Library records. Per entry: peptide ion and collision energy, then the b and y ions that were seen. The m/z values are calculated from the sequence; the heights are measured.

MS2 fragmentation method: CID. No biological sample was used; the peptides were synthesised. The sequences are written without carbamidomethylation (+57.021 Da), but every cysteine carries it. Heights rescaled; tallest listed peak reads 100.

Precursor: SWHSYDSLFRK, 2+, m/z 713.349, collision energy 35
274.119	2	b2
303.214	2	y2
331.140	1	b5^2
383.216	1	y6^2
411.178	16	b3
432.170	4	b7^2
450.282	12	y3
498.210	9	b4
508.264	3	y8^2
562.246	2	b9^2
563.366	6	y4
576.793	100	y9^2
640.296	21	b10^2
650.398	52	y5
661.273	8	b5
669.833	18	y10^2
765.425	15	y6
776.300	32	b6
863.332	2	b7
928.489	19	y7
976.416	3	b8
1015.521	52	y8
1123.484	5	b9
1152.580	12	y9
1279.585	2	b10

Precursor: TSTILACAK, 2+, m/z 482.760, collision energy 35
147.113	2	y1
189.087	19	b2
218.150	4	y2
225.112	1	y4^2
281.655	2	y5^2
290.135	5	b3
338.197	2	y6^2
378.181	25	y3
388.720	19	y7^2
403.219	34	b4
432.236	3	y8^2
449.218	68	y4
516.303	23	b5
562.302	100	y5
587.340	10	b6
675.386	36	y6
747.371	5	b7
776.433	69	y7
818.408	5	b8
863.466	2	y8

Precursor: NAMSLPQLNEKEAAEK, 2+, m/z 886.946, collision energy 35
276.155	1	y2
317.128	3	b3
347.193	1	y3
404.160	3	b4
418.230	3	y4
459.730	1	y8^2
516.272	1	y9^2
517.244	3	b5
547.272	3	y5
580.301	1	y10^2
614.297	1	b6
628.828	18	y11^2
675.367	5	y6
678.335	1	b12^2
685.370	10	y12^2
728.886	12	y13^2
742.355	1	b7
749.372	1	b14^2
794.406	19	y14^2
804.410	3	y7
829.925	5	y15^2
855.439	8	b8
918.453	9	y8
969.482	1	b9
1031.537	5	y9
1098.525	2	b10
1159.595	3	y10
1226.620	1	b11
1256.648	100	y11
1355.662	4	b12
1369.732	6	y12
1426.699	3	b13
1456.764	8	y13
1497.737	4	b14
1587.805	1	y14
1626.779	2	b15
1658.842	1	y15

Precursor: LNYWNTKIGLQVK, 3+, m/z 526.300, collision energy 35
228.134	10	b2
244.166	1	y4^2
246.181	1	y2
272.676	1	y5^2
329.218	1	y6^2
374.240	1	y3
391.198	3	b3
443.790	4	y8^2
460.735	1	b7^2
487.324	3	y4
517.277	8	b8^2
544.345	10	y5
545.788	3	b9^2
577.277	1	b4
593.851	24	y10^2
602.330	1	b10^2
657.429	5	y6
666.359	2	b11^2
675.382	100	y11^2
691.320	1	b5
715.893	1	b12^2
732.404	30	y12^2
785.524	1	y7
792.367	1	b6
886.572	1	y8
920.462	1	b7
1000.615	1	y9
1033.547	1	b8
1090.568	1	b9
1186.694	1	y10
1203.652	1	b10
1331.711	1	b11

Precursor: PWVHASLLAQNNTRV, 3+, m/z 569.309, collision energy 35
188.121	1	y3^2
245.143	1	y4^2
260.637	3	b4^2
274.187	9	y2
284.139	8	b2
296.156	5	b5^2
302.164	2	y5^2
339.672	11	b6^2
366.193	16	y6^2
375.235	15	y3
383.208	7	b3
396.214	50	b7^2
401.712	22	y7^2
452.756	78	b8^2
458.254	14	y8^2
488.274	100	b9^2
489.278	47	y4
514.796	5	y9^2
520.267	29	b4
552.303	99	b10^2
558.312	47	y10^2
591.304	7	b5
593.831	4	y11^2
603.321	84	y5
609.325	18	b11^2
662.360	3	y12^2
666.346	16	b12^2
678.336	10	b6
711.894	8	y13^2
716.870	6	b13^2
731.379	74	y6
791.420	32	b7
794.921	18	b14^2
802.417	56	y7
904.504	34	b8
915.501	10	y8
975.541	18	b9
1028.585	2	y9
1103.600	3	b10
1115.617	1	y10
1186.654	1	y11
1217.643	1	b11